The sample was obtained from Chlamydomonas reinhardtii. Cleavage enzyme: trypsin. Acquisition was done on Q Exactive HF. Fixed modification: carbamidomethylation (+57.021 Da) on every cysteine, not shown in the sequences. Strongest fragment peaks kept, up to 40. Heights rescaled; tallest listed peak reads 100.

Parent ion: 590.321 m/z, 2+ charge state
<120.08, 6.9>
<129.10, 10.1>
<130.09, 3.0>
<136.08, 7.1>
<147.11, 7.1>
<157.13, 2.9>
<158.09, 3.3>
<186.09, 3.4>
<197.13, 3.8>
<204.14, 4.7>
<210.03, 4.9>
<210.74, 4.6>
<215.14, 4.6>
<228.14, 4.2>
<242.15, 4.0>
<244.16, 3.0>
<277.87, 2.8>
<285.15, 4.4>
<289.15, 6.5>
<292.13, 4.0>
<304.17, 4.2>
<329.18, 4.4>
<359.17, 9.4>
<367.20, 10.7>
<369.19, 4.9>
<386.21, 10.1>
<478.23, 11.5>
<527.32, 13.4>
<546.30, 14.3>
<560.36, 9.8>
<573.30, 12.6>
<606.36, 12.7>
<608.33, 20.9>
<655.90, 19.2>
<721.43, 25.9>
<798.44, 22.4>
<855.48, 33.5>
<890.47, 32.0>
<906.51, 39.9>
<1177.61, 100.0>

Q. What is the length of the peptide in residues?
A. 11 amino acid residues.

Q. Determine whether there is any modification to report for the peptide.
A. None to report.

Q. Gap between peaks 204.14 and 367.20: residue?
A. The observed gap, 163.06, agrees with the residue mass of tyrosine (Y), 163.06.

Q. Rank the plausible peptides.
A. {"SSVGQIIQYGK": 0.99}

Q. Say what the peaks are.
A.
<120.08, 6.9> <none>
<129.10, 10.1> <y1-H2O>
<130.09, 3.0> <y1-NH3>
<136.08, 7.1> <imm Y>
<147.11, 7.1> <y1>
<157.13, 2.9> <none>
<158.09, 3.3> <none>
<186.09, 3.4> <none>
<197.13, 3.8> <none>
<204.14, 4.7> <y2>
<210.03, 4.9> <none>
<210.74, 4.6> <none>
<215.14, 4.6> <none>
<228.14, 4.2> <none>
<242.15, 4.0> <none>
<244.16, 3.0> <none>
<277.87, 2.8> <none>
<285.15, 4.4> <internal-VGQ>
<289.15, 6.5> <none>
<292.13, 4.0> <none>
<304.17, 4.2> <none>
<329.18, 4.4> <none>
<359.17, 9.4> <none>
<367.20, 10.7> <y3>
<369.19, 4.9> <none>
<386.21, 10.1> <none>
<478.23, 11.5> <y4-NH3>
<527.32, 13.4> <none>
<546.30, 14.3> <none>
<560.36, 9.8> <none>
<573.30, 12.6> <none>
<606.36, 12.7> <none>
<608.33, 20.9> <y5>
<655.90, 19.2> <none>
<721.43, 25.9> <y6>
<798.44, 22.4> <none>
<855.48, 33.5> <none>
<890.47, 32.0> <none>
<906.51, 39.9> <y8>
<1177.61, 100.0> <none>

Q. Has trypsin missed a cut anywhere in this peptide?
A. Missed sites: 0.